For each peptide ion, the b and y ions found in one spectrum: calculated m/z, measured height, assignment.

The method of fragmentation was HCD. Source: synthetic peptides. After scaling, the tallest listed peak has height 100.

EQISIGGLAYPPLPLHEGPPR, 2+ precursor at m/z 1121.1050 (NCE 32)
175.119 / 2 "y1", 258.108 / 16 "b2", 369.224 / 4 "y3"
371.193 / 7 "b3", 426.246 / 16 "y4", 458.225 / 5 "b4"
555.289 / 4 "y5", 571.309 / 2 "b5", 605.341 / 15 "y11²⁺"
628.330 / 2 "b6", 685.352 / 3 "b7", 686.872 / 1 "y12²⁺"
692.347 / 6 "y6", 798.436 / 2 "b8", 835.954 / 1 "y16²⁺"
869.473 / 4 "b9", 902.484 / 20 "y8", 936.012 / 1 "y18²⁺"
992.554 / 1 "y19²⁺", 1015.568 / 3 "y9", 1032.536 / 3 "b10"
1112.621 / 12 "y10", 1209.674 / 100 "y11", 1372.737 / 20 "y12"
1443.774 / 14 "y13", 1556.858 / 3 "y14", 1613.880 / 4 "y15"
1670.901 / 12 "y16", 1783.985 / 2 "y17", 1871.017 / 2 "y18"
1872.985 / 1 "b18"

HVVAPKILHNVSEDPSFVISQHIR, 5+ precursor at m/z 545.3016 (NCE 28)
175.119 / 36 "y1", 237.135 / 34 "b2", 249.162 / 11 "b7³⁺"
320.680 / 15 "y5²⁺", 332.543 / 10 "b9³⁺", 336.203 / 10 "b3"
370.557 / 86 "b10³⁺", 377.222 / 30 "y6²⁺", 395.224 / 57 "y10³⁺"
403.580 / 36 "b11³⁺", 407.240 / 23 "b4", 425.262 / 22 "y3"
426.756 / 16 "y7²⁺", 432.591 / 13 "b12³⁺", 475.605 / 10 "b13³⁺"
498.311 / 20 "b9²⁺", 500.290 / 39 "y8²⁺", 504.293 / 9 "b5"
513.947 / 79 "b14³⁺", 543.806 / 16 "y9²⁺", 555.333 / 14 "b10²⁺"
575.309 / 30 "b16³⁺", 592.333 / 76 "y10²⁺", 604.867 / 24 "b11²⁺"
624.332 / 10 "b17³⁺", 640.353 / 100 "y5", 648.383 / 38 "b12²⁺"
649.846 / 21 "y11²⁺", 712.904 / 18 "b13²⁺", 714.367 / 41 "y12²⁺"
753.437 / 70 "y6", 757.884 / 58 "y13²⁺", 770.418 / 87 "b14²⁺"
807.418 / 15 "y14²⁺", 852.505 / 22 "y7", 862.460 / 36 "b16²⁺"

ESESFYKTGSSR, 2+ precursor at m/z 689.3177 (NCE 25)
175.119 / 11 "y1", 217.082 / 18 "b2", 262.151 / 3 "y2"
346.124 / 12 "b3", 349.183 / 5 "y3", 406.204 / 40 "y4"
433.157 / 12 "b4", 473.243 / 13 "y8²⁺", 507.252 / 86 "y5"
516.759 / 93 "y9²⁺", 580.225 / 10 "b5", 581.280 / 57 "y10²⁺"
624.796 / 81 "y11²⁺", 635.347 / 75 "y6", 743.288 / 14 "b6"
798.410 / 100 "y7", 871.383 / 8 "b7", 945.479 / 40 "y8"
972.431 / 17 "b8", 1032.511 / 36 "y9", 1161.553 / 11 "y10"

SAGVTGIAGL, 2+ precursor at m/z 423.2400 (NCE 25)
132.102 / 100 "y1", 159.076 / 17 "b2", 189.123 / 84 "y2"
260.160 / 31 "y3", 315.166 / 12 "b4", 473.235 / 12 "b6"
586.320 / 10 "b7", 714.378 / 17 "b9"

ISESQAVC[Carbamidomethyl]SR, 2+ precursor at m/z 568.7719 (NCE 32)
175.119 / 21 "y1", 201.123 / 37 "b2", 262.151 / 9 "y2"
330.166 / 8 "b3", 404.193 / 7 "y7²⁺", 422.182 / 65 "y3"
521.250 / 60 "y4", 592.287 / 100 "y5", 720.346 / 46 "y6"
807.378 / 87 "y7", 936.420 / 57 "y8", 1023.452 / 77 "y9"

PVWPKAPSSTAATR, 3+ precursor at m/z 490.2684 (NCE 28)
175.119 / 3 "y1", 197.128 / 37 "b2", 209.624 / 1 "y4²⁺"
260.148 / 2 "y5²⁺", 276.167 / 2 "y2", 303.664 / 1 "y6²⁺"
304.681 / 1 "b5²⁺", 340.200 / 3 "b6²⁺", 347.204 / 9 "y3"
383.208 / 14 "b3", 388.726 / 2 "b7²⁺", 395.706 / 26 "y8²⁺"
418.241 / 16 "y4", 431.225 / 5 "y9²⁺", 432.242 / 2 "b8²⁺"
475.758 / 1 "b9²⁺", 480.261 / 2 "b4", 495.272 / 16 "y10²⁺"
519.289 / 10 "y5", 526.282 / 2 "b10²⁺", 543.799 / 64 "y11²⁺"
561.801 / 1 "b11²⁺", 597.319 / 2 "b12²⁺", 606.321 / 12 "y6"
608.355 / 2 "b5", 636.838 / 100 "y12²⁺", 679.393 / 7 "b6"
686.373 / 14 "y13²⁺", 693.353 / 12 "y7", 790.405 / 35 "y8"
861.442 / 18 "y9", 863.477 / 2 "b8", 950.509 / 1 "b9"
989.537 / 4 "y10", 1086.590 / 3 "y11"

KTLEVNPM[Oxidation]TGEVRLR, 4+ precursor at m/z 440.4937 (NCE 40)
175.119 / 62 "y1", 222.656 / 3 "y3²⁺", 230.150 / 8 "b2"
272.190 / 77 "y4²⁺", 288.203 / 18 "y2", 343.234 / 12 "b3"
358.862 / 23 "y9³⁺", 365.222 / 50 "y6²⁺", 415.746 / 100 "y7²⁺"
472.277 / 29 "b4", 489.263 / 31 "y8²⁺", 537.790 / 28 "y9²⁺"
543.373 / 14 "y4", 571.345 / 21 "b5", 685.388 / 12 "b6"
729.437 / 8 "y6", 830.484 / 10 "y7"